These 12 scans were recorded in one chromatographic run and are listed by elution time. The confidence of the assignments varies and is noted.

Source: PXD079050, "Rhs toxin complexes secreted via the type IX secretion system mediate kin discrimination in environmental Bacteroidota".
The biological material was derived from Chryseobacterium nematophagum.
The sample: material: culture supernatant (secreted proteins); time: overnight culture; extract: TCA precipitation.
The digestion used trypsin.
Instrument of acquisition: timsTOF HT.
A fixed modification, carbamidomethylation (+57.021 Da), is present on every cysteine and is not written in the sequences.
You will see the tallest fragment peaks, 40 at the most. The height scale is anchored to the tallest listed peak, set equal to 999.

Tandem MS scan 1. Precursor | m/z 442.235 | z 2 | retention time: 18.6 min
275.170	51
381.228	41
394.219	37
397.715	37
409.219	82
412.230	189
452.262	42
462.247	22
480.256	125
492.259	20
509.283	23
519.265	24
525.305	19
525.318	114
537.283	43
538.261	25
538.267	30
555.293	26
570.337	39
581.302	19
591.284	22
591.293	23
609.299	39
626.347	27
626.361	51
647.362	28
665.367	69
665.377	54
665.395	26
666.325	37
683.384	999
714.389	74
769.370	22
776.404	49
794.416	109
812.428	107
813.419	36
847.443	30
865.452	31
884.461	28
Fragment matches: 275.170 is y3, 394.219 is y4-H2O, 397.715 is y8-H2O^2, 409.219 is internal GTIH, 412.230 is y4, 525.318 is y5, 581.302 is a6, 591.284 is b6-H2O, 609.299 is b6, 626.361 is y6, 665.377 is y7-H2O, 683.384 is y7, 794.416 is y8-H2O, 812.428 is y8
First choice: AEGTIHAGK - 99%
Bonds covered: 6 of 8
Species: Chryseobacterium nematophagum
Measured neutral mass: 882.455 Da

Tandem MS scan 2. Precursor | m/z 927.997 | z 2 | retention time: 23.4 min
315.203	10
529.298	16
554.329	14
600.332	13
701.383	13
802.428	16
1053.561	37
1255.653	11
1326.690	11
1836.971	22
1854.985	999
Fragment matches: 315.203 is y3, 529.298 is b5, 554.329 is y6, 600.332 is b6, 701.383 is b7, 802.428 is b8, 1053.561 is y11, 1255.653 is y13, 1326.690 is y14, 1854.985 is parent
First choice: KTAEVATTPATTEPAAPAK - 90%
Bonds covered: 6 of 18
Species: Chryseobacterium nematophagum
Measured neutral mass: 1853.979 Da

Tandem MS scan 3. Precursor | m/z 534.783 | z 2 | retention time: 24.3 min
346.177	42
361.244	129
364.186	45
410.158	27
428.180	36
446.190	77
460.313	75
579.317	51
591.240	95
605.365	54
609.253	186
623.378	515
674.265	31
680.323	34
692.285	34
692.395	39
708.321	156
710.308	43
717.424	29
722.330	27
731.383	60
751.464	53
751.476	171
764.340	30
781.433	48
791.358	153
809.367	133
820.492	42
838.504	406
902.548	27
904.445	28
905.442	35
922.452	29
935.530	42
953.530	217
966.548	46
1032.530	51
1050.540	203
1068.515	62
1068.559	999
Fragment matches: 346.177 is internal YVT-H2O, 361.244 is y3, 364.186 is internal YVT, 428.180 is b4-H2O, 446.190 is b4, 460.313 is y4, 591.240 is b5-H2O, 605.365 is y5-H2O, 609.253 is b5, 623.378 is y5, 680.323 is a6, 708.321 is b6, 751.476 is y6, 791.358 is b7-H2O, 809.367 is b7, 820.492 is y7-H2O, 838.504 is y7, 904.445 is b8-H2O, 922.452 is b8, 953.530 is y8, 1068.559 is parent
First choice: DDSKYVTIK - 99%
Bonds covered: 8 of 8
Species: Chryseobacterium nematophagum
Measured neutral mass: 1067.551 Da

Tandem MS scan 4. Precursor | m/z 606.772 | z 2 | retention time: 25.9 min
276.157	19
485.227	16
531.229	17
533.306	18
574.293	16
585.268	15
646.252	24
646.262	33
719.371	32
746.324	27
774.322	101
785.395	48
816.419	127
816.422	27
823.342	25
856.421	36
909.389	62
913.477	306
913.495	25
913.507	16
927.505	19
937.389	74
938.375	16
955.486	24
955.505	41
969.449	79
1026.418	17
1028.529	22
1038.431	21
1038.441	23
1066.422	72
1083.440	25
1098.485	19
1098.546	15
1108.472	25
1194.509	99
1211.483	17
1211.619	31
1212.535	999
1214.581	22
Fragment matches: 276.157 is y2, 485.227 is y7^2, 531.229 is b4, 646.262 is b5, 746.324 is a6, 774.322 is b6, 909.389 is a7, 937.389 is b7, 969.449 is y7, 1038.431 is a8, 1066.422 is b8, 1098.485 is y8, 1212.535 is parent
First choice: NEMRDQYEK - 99%
Bonds covered: 7 of 8
Measured neutral mass: 1211.529 Da

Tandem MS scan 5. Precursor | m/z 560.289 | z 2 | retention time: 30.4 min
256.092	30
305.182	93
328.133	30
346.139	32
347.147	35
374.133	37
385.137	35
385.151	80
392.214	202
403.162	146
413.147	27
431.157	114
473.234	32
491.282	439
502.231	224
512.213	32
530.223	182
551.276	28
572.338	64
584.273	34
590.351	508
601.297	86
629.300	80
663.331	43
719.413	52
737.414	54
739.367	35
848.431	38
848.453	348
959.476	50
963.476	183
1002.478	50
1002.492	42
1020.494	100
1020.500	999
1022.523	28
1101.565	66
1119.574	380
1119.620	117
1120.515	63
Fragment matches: 305.182 is y3, 374.133 is internal DE(-h2o)F, 392.214 is y4, 431.157 is internal GDE(-h2o)F, 473.234 is y9-H2O^2, 491.282 is y5, 502.231 is a5, 512.213 is b5-H2O, 530.223 is b5, 572.338 is y6-H2O, 590.351 is y6, 719.413 is y7-H2O, 737.414 is y7, 848.453 is y8, 963.476 is y9, 1002.492 is y10-H2O, 1020.500 is y10, 1119.574 is parent
First choice: VGDE(-h2o)FVVSSAK - 75%; VGD(-h2o)EFVVSSAK - 15%
Measured neutral mass: 1118.563 Da

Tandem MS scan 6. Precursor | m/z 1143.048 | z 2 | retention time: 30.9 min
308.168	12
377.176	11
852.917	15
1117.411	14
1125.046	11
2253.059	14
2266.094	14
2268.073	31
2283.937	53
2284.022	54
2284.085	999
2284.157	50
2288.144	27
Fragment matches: 308.168 is b3, 377.176 is y3
First choice: GHITTQSTTLNQTQYSFN(deam)SR - 30%; GHITTQ(deam)STTLNQTQYSFNSR - 5%; GHITTQSTTLNQ(deam)TQYSFNSR - 5%; GHITTQSTTLNQTQ(deam)YSFNSR - 5%
Measured neutral mass: 2284.081 Da

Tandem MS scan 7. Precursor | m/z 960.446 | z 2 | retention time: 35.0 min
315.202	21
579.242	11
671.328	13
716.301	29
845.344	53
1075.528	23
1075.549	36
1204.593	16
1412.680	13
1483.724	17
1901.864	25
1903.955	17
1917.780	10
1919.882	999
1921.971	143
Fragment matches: 315.202 is y3, 579.242 is b6, 671.328 is y12^2, 716.301 is b7, 845.344 is b8, 1075.549 is y10, 1204.593 is y11, 1412.680 is y13, 1483.724 is y14, 1919.882 is parent
First choice: SYADAAHEPENFTTAPAK - 90%
Bonds covered: 6 of 17
Measured neutral mass: 1918.877 Da

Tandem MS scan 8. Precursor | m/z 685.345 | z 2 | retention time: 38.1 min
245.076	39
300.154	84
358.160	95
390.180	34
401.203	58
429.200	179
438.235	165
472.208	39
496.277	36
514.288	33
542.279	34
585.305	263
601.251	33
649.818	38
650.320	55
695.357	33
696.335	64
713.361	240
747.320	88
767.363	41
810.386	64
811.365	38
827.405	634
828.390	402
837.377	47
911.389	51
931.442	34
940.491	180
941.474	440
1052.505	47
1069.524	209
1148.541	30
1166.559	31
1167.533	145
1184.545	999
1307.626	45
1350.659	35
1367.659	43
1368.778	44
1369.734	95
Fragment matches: 245.076 is internal N(deam)E, 300.154 is b3, 358.160 is internal LN(deam)E, 401.203 is a4, 429.200 is b4, 438.235 is y3, 514.288 is a5, 542.279 is b5, 585.305 is y4, 696.335 is y5-NH3, 713.361 is y5, 767.363 is b7-NH3, 810.386 is y6-NH3, 827.405 is y6, 931.442 is b8, 940.491 is y7, 1052.505 is y8-NH3, 1069.524 is y8, 1166.559 is y9-H2O, 1167.533 is y9-NH3, 1184.545 is y9
First choice: ALN(deam)EINQFYQK with an M+1 precursor - 90%
Bonds covered: 7 of 10
Species: Bos taurus
Measured neutral mass: 1368.675 Da (M+1 peak)

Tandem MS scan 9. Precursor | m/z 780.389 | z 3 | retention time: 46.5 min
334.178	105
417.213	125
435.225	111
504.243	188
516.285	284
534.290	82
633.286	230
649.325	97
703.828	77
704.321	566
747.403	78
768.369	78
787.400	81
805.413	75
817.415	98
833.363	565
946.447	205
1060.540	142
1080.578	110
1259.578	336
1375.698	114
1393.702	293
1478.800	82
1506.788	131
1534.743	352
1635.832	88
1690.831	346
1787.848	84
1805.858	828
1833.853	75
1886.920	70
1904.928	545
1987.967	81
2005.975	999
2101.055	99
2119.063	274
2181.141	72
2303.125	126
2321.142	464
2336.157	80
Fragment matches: 334.178 is b3, 417.213 is b4-H2O, 435.225 is b4, 504.243 is y5, 516.285 is b5-H2O, 534.290 is b5, 633.286 is y6, 649.325 is b6, 703.828 is y13^2, 704.321 is y7, 787.400 is b8-H2O, 805.413 is b8, 817.415 is y15^2, 833.363 is y8, 946.447 is y9, 1080.578 is b10, 1259.578 is y12, 1375.698 is b13-H2O, 1393.702 is b13, 1478.800 is a14, 1506.788 is b14, 1534.743 is y14, 1635.832 is b15, 1690.831 is y16, 1787.848 is y17-H2O, 1805.858 is y17, 1886.920 is y18-H2O, 1904.928 is y18, 1987.967 is y19-H2O, 2005.975 is y19, 2101.055 is y20-H2O, 2119.063 is y20
First choice: GYLTVDGVKFPSEIEAEGN(deam)GQK - 75%; GYLTVDGVKFPSEIEAEGNGQ(deam)K - 20%
Measured neutral mass: 2338.145 Da

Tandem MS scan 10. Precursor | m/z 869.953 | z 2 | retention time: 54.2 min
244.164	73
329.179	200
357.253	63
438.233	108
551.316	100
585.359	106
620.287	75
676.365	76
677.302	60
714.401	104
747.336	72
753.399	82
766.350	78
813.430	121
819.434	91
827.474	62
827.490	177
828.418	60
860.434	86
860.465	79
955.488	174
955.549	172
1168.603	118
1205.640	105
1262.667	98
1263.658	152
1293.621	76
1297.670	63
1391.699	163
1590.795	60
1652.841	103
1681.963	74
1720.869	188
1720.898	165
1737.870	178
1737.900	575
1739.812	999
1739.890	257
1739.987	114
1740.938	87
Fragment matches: 329.179 is b3, 438.233 is y4, 551.316 is y5, 819.434 is y14^2, 955.488 is y8, 1168.603 is y10
First choice: TINIQ(deam)NVQEFIGYAK - 70%; TINIQNVQEFIGYAK with an M+1 precursor - 5%
Measured neutral mass: 1737.891 Da

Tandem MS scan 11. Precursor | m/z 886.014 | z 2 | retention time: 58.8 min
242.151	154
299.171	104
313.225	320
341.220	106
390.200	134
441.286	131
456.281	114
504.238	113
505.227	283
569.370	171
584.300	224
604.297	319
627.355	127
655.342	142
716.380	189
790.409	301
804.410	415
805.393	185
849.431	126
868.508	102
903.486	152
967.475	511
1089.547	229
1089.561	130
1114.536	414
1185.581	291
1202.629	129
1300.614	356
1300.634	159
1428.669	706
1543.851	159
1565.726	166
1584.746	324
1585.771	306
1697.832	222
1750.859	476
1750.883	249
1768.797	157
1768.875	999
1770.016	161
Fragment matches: 569.370 is b6, 716.380 is y14^2, 790.409 is y7, 868.508 is b9, 903.486 is y8, 1089.547 is y10, 1202.629 is y11
First choice: ILITGALGQ(deam)IGTELTNR - 65%
Measured neutral mass: 1770.013 Da

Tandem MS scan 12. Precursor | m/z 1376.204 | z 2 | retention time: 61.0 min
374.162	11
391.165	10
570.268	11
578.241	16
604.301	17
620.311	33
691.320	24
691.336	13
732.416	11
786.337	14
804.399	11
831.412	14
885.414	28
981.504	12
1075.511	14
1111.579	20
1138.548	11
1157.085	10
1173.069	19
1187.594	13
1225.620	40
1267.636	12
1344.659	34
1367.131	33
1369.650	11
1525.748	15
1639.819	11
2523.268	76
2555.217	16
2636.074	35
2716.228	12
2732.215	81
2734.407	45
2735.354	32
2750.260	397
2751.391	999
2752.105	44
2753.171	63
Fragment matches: 374.162 is y3-NH3, 570.268 is b5, 604.301 is y5, 786.337 is b7, 831.412 is y7, 885.414 is b8, 1111.579 is b10, 1187.594 is y10, 1225.620 is b11, 1639.819 is y14, 2523.268 is y22
First choice: NLPNMSEVIINPQLENIVQNVDEK with an M+1 precursor - 90%
Bonds covered: 9 of 23
Species: Chryseobacterium nematophagum
Measured neutral mass: 2750.393 Da (M+1 peak)